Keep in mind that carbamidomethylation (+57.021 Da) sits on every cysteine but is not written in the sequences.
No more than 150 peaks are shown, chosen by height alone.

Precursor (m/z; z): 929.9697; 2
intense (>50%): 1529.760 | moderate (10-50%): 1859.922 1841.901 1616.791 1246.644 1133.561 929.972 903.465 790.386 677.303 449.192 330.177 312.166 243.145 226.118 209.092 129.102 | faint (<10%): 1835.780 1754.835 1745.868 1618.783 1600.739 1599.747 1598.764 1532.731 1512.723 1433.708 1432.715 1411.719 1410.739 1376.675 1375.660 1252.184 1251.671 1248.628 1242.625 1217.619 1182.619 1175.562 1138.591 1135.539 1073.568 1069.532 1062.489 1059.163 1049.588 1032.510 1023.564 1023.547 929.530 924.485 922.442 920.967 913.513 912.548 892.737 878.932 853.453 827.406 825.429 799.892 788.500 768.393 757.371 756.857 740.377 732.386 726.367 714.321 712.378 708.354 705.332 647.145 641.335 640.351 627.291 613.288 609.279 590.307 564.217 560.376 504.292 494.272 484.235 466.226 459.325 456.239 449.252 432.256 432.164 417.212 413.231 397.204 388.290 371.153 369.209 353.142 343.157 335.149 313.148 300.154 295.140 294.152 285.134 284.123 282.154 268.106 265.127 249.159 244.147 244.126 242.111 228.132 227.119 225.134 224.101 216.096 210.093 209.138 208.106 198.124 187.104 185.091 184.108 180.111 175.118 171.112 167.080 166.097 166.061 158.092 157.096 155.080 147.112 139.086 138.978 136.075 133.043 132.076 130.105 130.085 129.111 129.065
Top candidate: NKSPGEITELILDNCR (confidence 99%)
Chemical formula: C77H131N23O28S; Share of listed intensity explained: 66%; Bonds covered: 13 of 15; From protein: Acidic leucine-rich nuclear phosphoprotein 32 family member A (NEMVEDRAFT_v1g104042, A7S469); Taxon: Nematostella vectensis; Observed mass: 1857.925 Da; Residues whose order the peaks leave open: N1-K2, G5-E6
Assignments:
- immonium R, 129.111
- immonium C(cam), 133.043
- int PG, 155.080
- int SP-CO, 157.096
- y1-NH3, 158.092
- int SP-H2O, 167.080
- y1, 175.118
- int SP, 185.091
- int SPG-H2O, 224.101
- b2-H2O, 225.134
- b2-NH3, 226.118
- b2-NH3 isotope, 227.119
- int SPG, 242.111
- b2, 243.145
- b2 isotope, 244.147
- int PGE, 284.123
- int GEI, 300.154
- b3-H2O, 312.166
- b3-NH3, 313.148
- b3, 330.177
- y2, 335.149
- int SPGE, 371.153
- int PGEI, 397.204
- y3-NH3, 432.164
- y3, 449.192
- y4, 564.217
- b6, 613.288
- y5, 677.303
- b7, 726.367
- y6, 790.386
- y14-H2O(2+), 799.892
- y7, 903.465
- precursor-H2O(2+), 920.967
- precursor(2+), 929.972
- y8, 1032.510
- y9, 1133.561
- b11, 1182.619
- y10, 1246.644
- b13, 1410.739
- y12, 1432.715
- y12 isotope, 1433.708
- y13-NH3, 1512.723
- y13, 1529.760
- y14-H2O, 1598.764
- y14-NH3, 1599.747
- y14-NH3 isotope, 1600.739
- y14, 1616.791

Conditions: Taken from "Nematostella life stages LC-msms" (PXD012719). The sample analysed here came from Nematostella vectensis. Digested with trypsin. Analysis was carried out on Q Exactive. The peak lists were processed by MaxQuant, which moves fragments of known charge to their 1+ m/z.